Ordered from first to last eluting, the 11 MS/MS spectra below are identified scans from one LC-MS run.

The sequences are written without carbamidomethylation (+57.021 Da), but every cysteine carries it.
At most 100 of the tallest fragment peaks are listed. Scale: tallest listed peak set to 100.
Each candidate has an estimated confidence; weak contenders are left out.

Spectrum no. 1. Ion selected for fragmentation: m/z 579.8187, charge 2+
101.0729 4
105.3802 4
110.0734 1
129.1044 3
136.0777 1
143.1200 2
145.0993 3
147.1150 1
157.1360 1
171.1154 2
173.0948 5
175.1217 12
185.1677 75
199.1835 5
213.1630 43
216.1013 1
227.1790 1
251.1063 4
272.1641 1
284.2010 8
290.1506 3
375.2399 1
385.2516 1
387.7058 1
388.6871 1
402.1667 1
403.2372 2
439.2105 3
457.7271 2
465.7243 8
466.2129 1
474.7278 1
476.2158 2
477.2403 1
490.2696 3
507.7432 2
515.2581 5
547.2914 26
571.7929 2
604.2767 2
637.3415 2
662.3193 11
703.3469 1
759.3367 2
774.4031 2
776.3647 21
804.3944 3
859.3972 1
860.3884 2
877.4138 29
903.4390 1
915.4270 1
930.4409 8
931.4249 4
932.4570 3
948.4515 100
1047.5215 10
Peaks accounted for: y1 +R (175.1217); y2 +D (290.1506); y4 +GE (476.2158); y5 +Q (604.2767); y6 +V (703.3469); y7 +T (804.3944); y8 +Q (932.4570); b2 +LI (227.1790); y3-17 (402.1667); y8-17 (915.4270); y8-18^2+ (457.7271); a2 (199.1835); imm(Q) (101.0729)
ID: LIQTVQGEDR 90%
Stretches of unproven order: G7-E8
Further peaks fit a co-eluting peptide: IVATNDGSLDR (2+), giving b2 (213.1630); b3 (284.2010); b4 (385.2516); y3 (403.2372); y4 (490.2696); y5 (547.2914); y6 (662.3193); y7 (776.3647); y8 (877.4138); y9 (948.4515); y10 (1047.5215)

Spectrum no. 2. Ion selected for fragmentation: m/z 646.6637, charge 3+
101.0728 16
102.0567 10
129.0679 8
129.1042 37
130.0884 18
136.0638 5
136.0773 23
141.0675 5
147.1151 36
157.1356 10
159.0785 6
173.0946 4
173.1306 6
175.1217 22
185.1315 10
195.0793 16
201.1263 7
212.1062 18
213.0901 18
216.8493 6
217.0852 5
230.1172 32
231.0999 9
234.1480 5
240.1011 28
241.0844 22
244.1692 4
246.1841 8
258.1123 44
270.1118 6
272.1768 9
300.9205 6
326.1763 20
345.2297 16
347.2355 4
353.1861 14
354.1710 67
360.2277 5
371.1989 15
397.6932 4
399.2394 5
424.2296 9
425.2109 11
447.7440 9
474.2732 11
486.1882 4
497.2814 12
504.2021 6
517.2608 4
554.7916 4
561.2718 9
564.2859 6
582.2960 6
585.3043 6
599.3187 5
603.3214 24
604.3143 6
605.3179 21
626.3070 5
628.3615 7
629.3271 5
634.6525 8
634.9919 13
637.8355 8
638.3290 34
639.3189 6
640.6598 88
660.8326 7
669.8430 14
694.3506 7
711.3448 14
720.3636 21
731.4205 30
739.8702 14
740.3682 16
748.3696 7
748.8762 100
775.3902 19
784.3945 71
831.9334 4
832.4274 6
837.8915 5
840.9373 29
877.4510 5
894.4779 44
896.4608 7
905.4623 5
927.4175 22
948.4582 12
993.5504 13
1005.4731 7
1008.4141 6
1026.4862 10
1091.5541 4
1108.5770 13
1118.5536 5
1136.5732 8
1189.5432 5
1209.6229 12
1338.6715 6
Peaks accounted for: y1 +K (147.1151); y2 +V (246.1841); y3 +N (360.2277); y4 +N (474.2732); y5 +E (603.3214); y6 +K (731.4205); y7 +Y (894.4779); y7^2+ (447.7440); y8 +V (993.5504); y8^2+ (497.2814); y9 +D (1108.5770); y9^2+ (554.7916); y10 +T (1209.6229); y10^2+ (605.3179); y11 +E (1338.6715); y11^2+ (669.8430); y12^2+ +T (720.3636); y13^2+ +G (748.8762); y14^2+ +A (784.3945); y15^2+ +L (840.9373); y16^2+ +E (905.4623); b2 +QE (258.1123); b3 +L (371.1989); y1-18 (129.1042); y1-17 (130.0884); y5-18 (585.3043); y7-17 (877.4510); y9-17 (1091.5541); y11-18^2+ (660.8326); y13-18^2+ (739.8702); y13-17^2+ (740.3682); y14-18^2+ (775.3902); y15-18^2+ (831.9334); y15-17^2+ (832.4274); y16-18^2+ (896.4608); b2-18 (240.1011); b2-17 (241.0844); b3-18 (353.1861); b3-17 (354.1710); b4-18 (424.2296); b4-17 (425.2109); b6-18 (582.2960); b7-18 (711.3448); b9-18 (927.4175); b10-18 (1026.4862); b11-18 (1189.5432); b15-18^2+ (837.8915); a1 (101.0728); a2 (230.1172); precursor-18^3+ (640.6598); internal AG (129.0679); internal GT-18 (141.0675); internal LA-28 (157.1356); internal GT (159.0785); internal LA (185.1315); internal TE-18 (213.0901); internal TD (217.0852); internal TE (231.0999); imm(E) (102.0567); imm(Y) (136.0773)
ID: QELAGTETDVYKENNVK 99%
Source protein: ABC transporter permease (oppC, A0A1D2KNP5)
Stretches of unproven order: none
Further peaks fit a co-eluting peptide: RLEAEGYEGIR (2+), giving y1 (175.1217); y3 (345.2297); b3 (399.2394); b5 (599.3187); b8 (948.4582); b9 (1005.4731); y10 (1136.5732)

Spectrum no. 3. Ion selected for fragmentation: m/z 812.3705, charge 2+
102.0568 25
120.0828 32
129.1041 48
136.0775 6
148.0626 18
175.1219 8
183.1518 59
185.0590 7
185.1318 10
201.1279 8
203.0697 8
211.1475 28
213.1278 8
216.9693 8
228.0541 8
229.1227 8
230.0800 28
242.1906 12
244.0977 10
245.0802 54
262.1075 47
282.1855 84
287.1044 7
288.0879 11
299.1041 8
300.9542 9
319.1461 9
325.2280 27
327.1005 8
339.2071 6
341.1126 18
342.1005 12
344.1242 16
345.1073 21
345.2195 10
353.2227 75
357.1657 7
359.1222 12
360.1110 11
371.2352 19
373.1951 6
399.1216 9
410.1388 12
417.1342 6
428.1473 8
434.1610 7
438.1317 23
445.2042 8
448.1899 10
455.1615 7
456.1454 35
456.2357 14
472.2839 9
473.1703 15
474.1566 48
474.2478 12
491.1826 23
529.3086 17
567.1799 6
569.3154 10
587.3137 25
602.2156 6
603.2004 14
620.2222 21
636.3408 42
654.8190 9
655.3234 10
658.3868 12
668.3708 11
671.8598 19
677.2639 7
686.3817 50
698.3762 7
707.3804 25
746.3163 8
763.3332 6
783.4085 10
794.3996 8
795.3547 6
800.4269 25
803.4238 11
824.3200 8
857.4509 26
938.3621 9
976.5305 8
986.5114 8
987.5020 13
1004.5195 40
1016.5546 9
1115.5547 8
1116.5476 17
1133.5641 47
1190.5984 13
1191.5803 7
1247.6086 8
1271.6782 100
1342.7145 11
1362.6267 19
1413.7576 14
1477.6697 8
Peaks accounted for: y1 +E (148.0626); y2 +N (262.1075); y4 +GD (434.1610); y5 +G (491.1826); y6 +E (620.2222); y8 +GF (824.3200); y9 +N (938.3621); b2 +KI (242.1906); b3 +E (371.2352); b4 +T (472.2839); b5 +D (587.3137); b6 +V (686.3817); b7 +N (800.4269); b8 +G (857.4509); b9 +F (1004.5195); b10 +E (1133.5641); b12 +GG (1247.6086); b13 +D (1362.6267); y2-18 (244.0977); y2-17 (245.0802); y3-18 (359.1222); y3-17 (360.1110); y4-17 (417.1342); y5-18 (473.1703); y5-17 (474.1566); y6-18 (602.2156); y6-17 (603.2004); b3-18 (353.2227); b6-18 (668.3708); b9-18 (986.5114); b9-17 (987.5020); b10-18 (1115.5547); b10-17 (1116.5476); a6 (658.3868); a9 (976.5305); internal GGD (230.0800); internal GDN (287.1044); internal NGF (319.1461); internal GGDN (344.1242); internal NGFE (448.1899); imm(E) (102.0568); imm(F) (120.0828)
ID: KIETDVNGFEGGDNE 99%
Source protein: Putative transcriptional regulator, TetR family (BTBSAS_160026, A0A1D2JTL8)
Stretches of unproven order: K1-I2

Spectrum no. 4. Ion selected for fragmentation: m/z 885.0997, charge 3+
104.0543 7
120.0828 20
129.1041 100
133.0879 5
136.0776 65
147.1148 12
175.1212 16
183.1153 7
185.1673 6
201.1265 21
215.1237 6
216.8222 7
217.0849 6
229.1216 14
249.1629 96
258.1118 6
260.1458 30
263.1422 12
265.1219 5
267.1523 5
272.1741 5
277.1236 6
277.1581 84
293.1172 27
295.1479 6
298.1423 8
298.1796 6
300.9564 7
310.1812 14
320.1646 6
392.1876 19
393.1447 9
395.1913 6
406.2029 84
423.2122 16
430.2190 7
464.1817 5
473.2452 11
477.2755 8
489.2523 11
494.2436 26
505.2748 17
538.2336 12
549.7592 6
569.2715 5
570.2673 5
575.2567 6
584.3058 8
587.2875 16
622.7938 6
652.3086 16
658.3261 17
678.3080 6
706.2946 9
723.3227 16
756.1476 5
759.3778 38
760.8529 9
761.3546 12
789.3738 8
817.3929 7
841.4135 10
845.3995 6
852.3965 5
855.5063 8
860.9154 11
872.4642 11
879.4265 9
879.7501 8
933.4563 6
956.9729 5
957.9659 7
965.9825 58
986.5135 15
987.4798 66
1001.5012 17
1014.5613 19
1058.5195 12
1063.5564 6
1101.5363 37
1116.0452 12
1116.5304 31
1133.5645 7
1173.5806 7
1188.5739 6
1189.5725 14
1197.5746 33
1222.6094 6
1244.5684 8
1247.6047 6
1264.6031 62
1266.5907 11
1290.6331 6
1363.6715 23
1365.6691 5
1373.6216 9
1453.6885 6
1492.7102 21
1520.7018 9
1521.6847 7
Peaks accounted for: y1 +R (175.1212); y4 +ANE (489.2523); y5 +Y (652.3086); y6 +H (789.3738); y6^2+ (395.1913); y8 +PT (987.4798); y8^2+ (494.2436); y9 +E (1116.5304); y10 +Q (1244.5684); y10^2+ (622.7938); y11 +E (1373.6216); y12 +F (1520.7018); y12^2+ (760.8529); y13^2+ +I (817.3929); y14^2+ +S (860.9154); y16^2+ +PL (965.9825); y17^2+ +A (1001.5012); y18^2+ +N (1058.5195); y19^2+ +D (1116.0452); y20^2+ +Y (1197.5746); y21^3+ +K (841.4135); b2 +MK (260.1458); b3 +Y (423.2122); b4 +D (538.2336); b6 +NA (723.3227); b8 +PL (933.4563); b10 +SI (1133.5645); y9-18^2+ (549.7592); y11-18^2+ (678.3080); y14-17^2+ (852.3965); y16-18^2+ (956.9729); y20-18^2+ (1188.5739); b6-17 (706.2946); precursor-17^3+ (879.4265); internal PLS (298.1796); internal YDN (393.1447); internal YDNA (464.1817); imm(M) (104.0543); imm(F) (120.0828); imm(Y) (136.0776); y12^2+ iso1 (761.3546)
ID: MKYDNAPLSIFEQEPTHYANER 99%
Stretches of unproven order: P7-L8, P15-T16, A19-E21

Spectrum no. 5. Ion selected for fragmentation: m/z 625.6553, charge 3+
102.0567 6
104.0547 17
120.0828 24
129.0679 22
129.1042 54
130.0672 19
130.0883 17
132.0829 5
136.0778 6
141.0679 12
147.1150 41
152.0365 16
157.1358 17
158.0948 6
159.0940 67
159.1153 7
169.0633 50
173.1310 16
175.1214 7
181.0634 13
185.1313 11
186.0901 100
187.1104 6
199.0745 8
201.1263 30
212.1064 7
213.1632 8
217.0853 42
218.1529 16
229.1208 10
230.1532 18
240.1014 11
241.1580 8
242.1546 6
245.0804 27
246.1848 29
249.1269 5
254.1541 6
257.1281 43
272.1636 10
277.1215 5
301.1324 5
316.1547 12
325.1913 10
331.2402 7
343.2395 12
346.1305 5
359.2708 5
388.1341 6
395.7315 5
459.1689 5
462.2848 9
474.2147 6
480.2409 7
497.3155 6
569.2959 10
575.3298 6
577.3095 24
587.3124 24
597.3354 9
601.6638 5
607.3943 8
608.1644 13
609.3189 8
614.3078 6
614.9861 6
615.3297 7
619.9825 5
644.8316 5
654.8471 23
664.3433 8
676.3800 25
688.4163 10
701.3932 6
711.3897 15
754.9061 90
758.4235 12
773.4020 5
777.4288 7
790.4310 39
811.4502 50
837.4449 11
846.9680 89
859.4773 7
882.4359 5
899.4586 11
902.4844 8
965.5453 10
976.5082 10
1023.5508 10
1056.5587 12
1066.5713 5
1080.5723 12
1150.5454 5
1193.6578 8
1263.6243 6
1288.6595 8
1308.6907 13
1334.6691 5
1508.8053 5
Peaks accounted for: y1 +K (147.1150); y2 +A (218.1529); y3 +L (331.2402); y4 +M (462.2848); y5 +D (577.3095); y6 +V (676.3800); y7 +N (790.4310); y8 +W (976.5082); y11 +PTN (1288.6595); y11^2+ (644.8316); b2 +DE (245.0804); b3 +T (346.1305); b5 +KI (587.3124); b8 +PTN (899.4586); y1-18 (129.1042); y1-17 (130.0883); y2-17 (201.1263); y7-17 (773.4020); y8-17^2+ (480.2409); b5-18 (569.2959); b8-17 (882.4359); a2 (217.0853); precursor-17^3+ (619.9825); internal TKI (343.2395); imm(E) (102.0567); imm(M) (104.0547); imm(W) (159.0940)
ID: DETKIPTNWNVDMLAK 99%
Source protein: RNA methyltransferase (rlmBB, A0A1D2LU52)
Stretches of unproven order: D1-E2, K4-I5, P6-N8

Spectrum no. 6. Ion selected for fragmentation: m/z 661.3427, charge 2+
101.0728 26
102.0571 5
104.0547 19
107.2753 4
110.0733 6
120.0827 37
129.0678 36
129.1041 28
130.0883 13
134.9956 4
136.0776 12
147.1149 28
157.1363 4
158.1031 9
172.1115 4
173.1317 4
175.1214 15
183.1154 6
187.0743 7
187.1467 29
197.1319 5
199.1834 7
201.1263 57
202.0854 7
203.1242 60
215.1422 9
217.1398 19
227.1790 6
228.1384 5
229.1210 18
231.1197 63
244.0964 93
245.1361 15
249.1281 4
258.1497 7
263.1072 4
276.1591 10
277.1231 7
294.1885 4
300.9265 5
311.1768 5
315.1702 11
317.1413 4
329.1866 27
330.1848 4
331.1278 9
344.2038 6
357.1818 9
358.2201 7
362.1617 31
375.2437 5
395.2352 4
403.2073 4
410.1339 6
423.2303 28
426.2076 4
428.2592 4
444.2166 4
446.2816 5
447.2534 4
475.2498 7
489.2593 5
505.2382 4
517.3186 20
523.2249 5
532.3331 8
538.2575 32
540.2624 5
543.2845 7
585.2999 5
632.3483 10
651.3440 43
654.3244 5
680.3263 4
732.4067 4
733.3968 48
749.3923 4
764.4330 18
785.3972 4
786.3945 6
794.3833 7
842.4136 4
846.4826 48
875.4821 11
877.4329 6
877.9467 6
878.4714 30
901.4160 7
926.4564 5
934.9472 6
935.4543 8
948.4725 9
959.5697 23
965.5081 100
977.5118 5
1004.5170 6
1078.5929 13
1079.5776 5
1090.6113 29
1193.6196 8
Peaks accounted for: y1 +K (147.1149); y2 +E (276.1591); y3 +F (423.2303); y4 +D (538.2575); y5 +L (651.3440); y6 +I (764.4330); y7 +N (878.4714); y8 +S (965.5081); y9 +I (1078.5929); y10 +D (1193.6196); b2 +GA (129.0678); b3 +D (244.0964); b4 +I (357.1818); b5 +S (444.2166); y1-18 (129.1041); y1-17 (130.0883); y2-18 (258.1497); y8-17 (948.4725); b5-18 (426.2076); b7-17 (654.3244); a2 (101.0728); a4 (329.1866); internal ISN (315.1702); internal ISNI (428.2592); internal LDFE (505.2382); imm(E) (102.0571); imm(F) (120.0827)
ID: GADISNILDFEK 99%
Source protein: ATP-dependent DNA helicase (pcrA, A0A2X0S2N2)
Stretches of unproven order: G1-A2

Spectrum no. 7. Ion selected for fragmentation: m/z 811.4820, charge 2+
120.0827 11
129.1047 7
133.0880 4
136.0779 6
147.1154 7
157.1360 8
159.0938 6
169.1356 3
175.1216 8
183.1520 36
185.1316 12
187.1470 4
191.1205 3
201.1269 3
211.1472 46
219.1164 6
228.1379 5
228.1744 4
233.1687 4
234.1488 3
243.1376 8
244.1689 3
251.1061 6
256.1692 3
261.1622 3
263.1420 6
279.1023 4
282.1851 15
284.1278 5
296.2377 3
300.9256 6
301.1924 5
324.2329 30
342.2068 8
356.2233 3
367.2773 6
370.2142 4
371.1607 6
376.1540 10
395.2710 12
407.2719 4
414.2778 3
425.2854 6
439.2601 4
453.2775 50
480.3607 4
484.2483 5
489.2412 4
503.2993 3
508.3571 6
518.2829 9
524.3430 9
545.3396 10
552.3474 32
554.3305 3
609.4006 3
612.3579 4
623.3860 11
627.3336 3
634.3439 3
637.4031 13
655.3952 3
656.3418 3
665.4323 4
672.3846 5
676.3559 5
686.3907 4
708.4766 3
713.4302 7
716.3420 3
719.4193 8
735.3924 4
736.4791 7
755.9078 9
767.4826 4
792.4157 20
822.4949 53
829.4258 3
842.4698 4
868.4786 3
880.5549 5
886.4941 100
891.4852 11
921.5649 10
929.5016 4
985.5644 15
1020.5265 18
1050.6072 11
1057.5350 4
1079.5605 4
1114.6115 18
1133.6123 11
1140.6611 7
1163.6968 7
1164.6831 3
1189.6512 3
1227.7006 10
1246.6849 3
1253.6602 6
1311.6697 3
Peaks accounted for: y1 +R (175.1216); y4 +PVM[Oxidation] (518.2829); y6 +GT (676.3559); y8 +PL (886.4941); y9 +V (985.5644); y10 +E (1114.6115); y11 +L (1227.7006); y13^2+ +PL (719.4193); b2 +IA (185.1316); b3 +P (282.1851); b4 +L (395.2710); b5 +L (508.3571); b6 +E (637.4031); b7 +V (736.4791); y6-64 (612.3579); y8-64 (822.4949); y8-18 (868.4786); y9-64 (921.5649); y10-64 (1050.6072); y11-64 (1163.6968); a2 (157.1360); a4 (367.2773); a5 (480.3607); a7 (708.4766); internal PLL (324.2329); internal LEV (342.2068); internal LLE (356.2233); internal LEVP (439.2601); internal PLLE (453.2775); internal PLLEV (552.3474)
ID: IAPLLEVPLGTPVM[Oxidation]R 99%
Source protein: GntR family transcriptional regulator (BTBSAS_10168, A0A1D2KX73)
Stretches of unproven order: I1-A2, P8-L9, G10-T11, P12-M14

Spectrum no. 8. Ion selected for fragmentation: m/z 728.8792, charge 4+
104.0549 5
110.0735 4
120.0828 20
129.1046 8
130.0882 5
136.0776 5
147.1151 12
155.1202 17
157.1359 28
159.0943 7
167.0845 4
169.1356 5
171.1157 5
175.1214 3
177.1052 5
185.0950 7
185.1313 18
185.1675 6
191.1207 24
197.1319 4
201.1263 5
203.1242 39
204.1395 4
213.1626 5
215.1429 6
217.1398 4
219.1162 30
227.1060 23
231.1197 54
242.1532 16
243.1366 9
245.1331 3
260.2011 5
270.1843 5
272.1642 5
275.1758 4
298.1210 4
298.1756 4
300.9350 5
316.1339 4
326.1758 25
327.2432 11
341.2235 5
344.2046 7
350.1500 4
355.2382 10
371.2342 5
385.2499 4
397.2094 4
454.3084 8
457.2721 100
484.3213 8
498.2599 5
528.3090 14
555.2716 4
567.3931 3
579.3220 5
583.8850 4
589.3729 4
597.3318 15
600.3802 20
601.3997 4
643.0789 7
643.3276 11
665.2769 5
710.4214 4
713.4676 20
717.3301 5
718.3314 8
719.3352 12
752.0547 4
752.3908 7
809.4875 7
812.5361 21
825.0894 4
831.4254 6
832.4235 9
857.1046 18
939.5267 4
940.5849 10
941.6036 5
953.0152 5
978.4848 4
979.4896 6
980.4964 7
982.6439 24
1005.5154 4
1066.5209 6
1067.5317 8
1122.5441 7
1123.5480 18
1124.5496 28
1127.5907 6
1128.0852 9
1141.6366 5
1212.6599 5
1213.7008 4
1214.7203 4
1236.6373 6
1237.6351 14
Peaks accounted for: y1 +K (147.1151); y2 +L (260.2011); y5 +SEL (589.3729); y10 (1141.6366); y16^2+ (953.0152); y19^2+ +PDH (1127.5907); y19^3+ (752.0547); y21^2+ +SM (1236.6373); y22^3+ +P (857.1046); y22^4+ (643.0789); b2 +VM (231.1197); b3 +I (344.2046); y1-18 (129.1046); y1-17 (130.0882); y4-18 (484.3213); b17-18^2+ (978.4848); a2 (203.1242); internal PDH (350.1500); internal PSMPDH (665.2769); imm(M) (104.0549); imm(H) (110.0735); imm(F) (120.0828); imm(Y) (136.0776); imm(W) (159.0943); y22^4+ iso1 (643.3276); y19^3+ iso1 (752.3908); y19^2+ iso1 (1128.0852)
ID: VMIPSMPDHPFVYWATTNHVSELLK 90%
Source protein: Cardiolipin synthase (clsA, A0A2X0S7H1)
Stretches of unproven order: V1-M2, S5-M6, P7-H9, P10-A15, T16-V20, S21-L23

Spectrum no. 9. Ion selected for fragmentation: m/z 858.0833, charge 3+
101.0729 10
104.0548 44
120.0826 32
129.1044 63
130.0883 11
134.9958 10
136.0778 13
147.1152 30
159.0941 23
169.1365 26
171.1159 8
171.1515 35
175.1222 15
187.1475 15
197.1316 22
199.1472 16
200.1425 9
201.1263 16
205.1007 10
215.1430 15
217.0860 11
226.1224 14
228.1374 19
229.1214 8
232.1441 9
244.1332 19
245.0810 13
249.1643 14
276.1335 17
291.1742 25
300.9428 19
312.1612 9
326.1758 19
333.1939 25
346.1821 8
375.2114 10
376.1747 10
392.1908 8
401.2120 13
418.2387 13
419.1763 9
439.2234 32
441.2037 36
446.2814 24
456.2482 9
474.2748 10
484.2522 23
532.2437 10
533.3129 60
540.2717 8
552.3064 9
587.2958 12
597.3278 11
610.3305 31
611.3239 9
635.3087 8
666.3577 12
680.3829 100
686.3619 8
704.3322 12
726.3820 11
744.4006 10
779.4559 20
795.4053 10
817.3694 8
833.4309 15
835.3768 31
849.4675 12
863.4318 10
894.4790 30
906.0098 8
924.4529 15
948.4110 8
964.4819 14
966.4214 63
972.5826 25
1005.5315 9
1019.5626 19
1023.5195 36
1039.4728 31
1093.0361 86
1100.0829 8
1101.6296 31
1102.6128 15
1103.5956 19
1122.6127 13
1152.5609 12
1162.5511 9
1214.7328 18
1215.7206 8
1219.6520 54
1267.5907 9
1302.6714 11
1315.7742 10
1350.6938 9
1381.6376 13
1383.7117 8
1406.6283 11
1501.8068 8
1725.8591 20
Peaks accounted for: y1 +K (147.1152); y3 +YE (439.2234); y4 +I (552.3064); y5 +N (666.3577); y6 +E (795.4053); y7 +E (924.4529); y8 +D (1039.4728); y9 +L (1152.5609); y10 +D (1267.5907); y11 +N (1381.6376); b2 +VV (199.1472); b7 (686.3619); b8 +F (833.4309); b9 +M (964.4819); y1-18 (129.1044); y1-17 (130.0883); a2 (171.1515); imm(Q) (101.0729); imm(M) (104.0548); imm(F) (120.0826); imm(Y) (136.0778)
ID: VVGDMALFMVQNDLDEENIYEK 99%
Stretches of unproven order: G3-L7, V10-Q11, Y20-E21

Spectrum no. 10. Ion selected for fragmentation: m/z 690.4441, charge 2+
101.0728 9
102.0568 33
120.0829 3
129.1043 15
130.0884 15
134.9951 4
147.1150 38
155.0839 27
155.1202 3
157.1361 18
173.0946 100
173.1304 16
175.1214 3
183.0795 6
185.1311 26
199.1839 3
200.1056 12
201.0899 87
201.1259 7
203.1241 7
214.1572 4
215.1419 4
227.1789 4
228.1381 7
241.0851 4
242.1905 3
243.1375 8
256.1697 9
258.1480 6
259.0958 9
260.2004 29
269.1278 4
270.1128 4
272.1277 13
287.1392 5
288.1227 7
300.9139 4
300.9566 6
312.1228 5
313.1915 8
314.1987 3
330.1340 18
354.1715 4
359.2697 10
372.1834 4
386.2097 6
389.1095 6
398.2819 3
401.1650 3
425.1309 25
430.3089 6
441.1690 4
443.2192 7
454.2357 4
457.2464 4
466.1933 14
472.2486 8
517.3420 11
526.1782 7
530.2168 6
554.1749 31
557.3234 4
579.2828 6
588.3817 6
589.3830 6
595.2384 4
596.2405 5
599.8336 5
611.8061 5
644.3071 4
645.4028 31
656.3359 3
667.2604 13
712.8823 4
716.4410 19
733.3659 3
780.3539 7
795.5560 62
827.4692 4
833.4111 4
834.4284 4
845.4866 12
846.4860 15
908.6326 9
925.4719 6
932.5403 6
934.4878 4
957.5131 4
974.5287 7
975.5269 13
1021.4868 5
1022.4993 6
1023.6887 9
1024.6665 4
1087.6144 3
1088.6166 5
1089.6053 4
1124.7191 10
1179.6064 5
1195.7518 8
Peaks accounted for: y1 +R (175.1214); y7 (795.5560); y7^2+ (398.2819); y10 +TDI (1124.7191); y11 +A (1195.7518); b2 +AL (185.1311); b3 +A (256.1697); b5 +TD (472.2486); y11-18^2+ (589.3830); b5-18 (454.2357); a2 (157.1361)
ID: ALATDIPALILLR 90%
Stretches of unproven order: A1-L2, T4-D5, P7-L12

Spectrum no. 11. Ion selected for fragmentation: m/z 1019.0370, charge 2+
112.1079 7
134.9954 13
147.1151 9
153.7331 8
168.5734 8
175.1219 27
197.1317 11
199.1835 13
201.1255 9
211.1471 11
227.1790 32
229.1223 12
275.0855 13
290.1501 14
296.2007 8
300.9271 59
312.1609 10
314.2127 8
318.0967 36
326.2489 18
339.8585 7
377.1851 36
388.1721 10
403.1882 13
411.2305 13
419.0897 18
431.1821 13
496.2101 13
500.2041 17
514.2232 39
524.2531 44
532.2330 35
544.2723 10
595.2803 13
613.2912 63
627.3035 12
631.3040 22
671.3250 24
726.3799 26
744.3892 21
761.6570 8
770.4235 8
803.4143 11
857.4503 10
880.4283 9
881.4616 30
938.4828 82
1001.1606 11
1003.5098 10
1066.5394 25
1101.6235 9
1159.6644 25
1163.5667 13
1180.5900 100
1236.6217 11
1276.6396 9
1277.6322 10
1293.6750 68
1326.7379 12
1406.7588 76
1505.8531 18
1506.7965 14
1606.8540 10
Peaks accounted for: y1 +R (175.1219); y2 +D (290.1501); y3 +S (377.1851); y4 +F (524.2531); y5 +F (671.3250); y7 +PL (881.4616); y8 +G (938.4828); y9 +Q (1066.5394); y10 +N (1180.5900); y11 +L (1293.6750); y12 +L (1406.7588); b3 +SDD (318.0967); b4 +L (431.1821); b5 +T (532.2330); b6 +V (631.3040); b7 +L (744.3892); y10-17 (1163.5667); y11-17 (1276.6396); b5-18 (514.2232); b6-18 (613.2912); b7-18 (726.3799); b12-17 (1236.6217); a4 (403.1882); internal LL-28 (199.1835); internal TV (201.1255); internal PL (211.1471); internal LL (227.1790); internal DL (229.1223); internal LTV-18 (296.2007); internal LTV (314.2127); internal VLL (326.2489); y11-17 iso1 (1277.6322)
ID: SDDLTVLLNQGPLFFSDR 99%
Stretches of unproven order: S1-D3, P12-L13

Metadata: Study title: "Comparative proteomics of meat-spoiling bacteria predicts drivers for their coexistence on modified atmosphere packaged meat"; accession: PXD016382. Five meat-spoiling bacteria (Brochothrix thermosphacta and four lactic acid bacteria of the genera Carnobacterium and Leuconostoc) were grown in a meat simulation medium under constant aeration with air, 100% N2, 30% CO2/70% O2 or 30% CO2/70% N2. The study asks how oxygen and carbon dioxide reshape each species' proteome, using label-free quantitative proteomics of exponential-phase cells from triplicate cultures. Conditions of this sample: material: bacterial cells; medium: meat simulation medium; time: exponential growth phase. Enzymatic digestion was performed using trypsin. Recorded with HCD fragmentation (instrument: Q Exactive HF-X).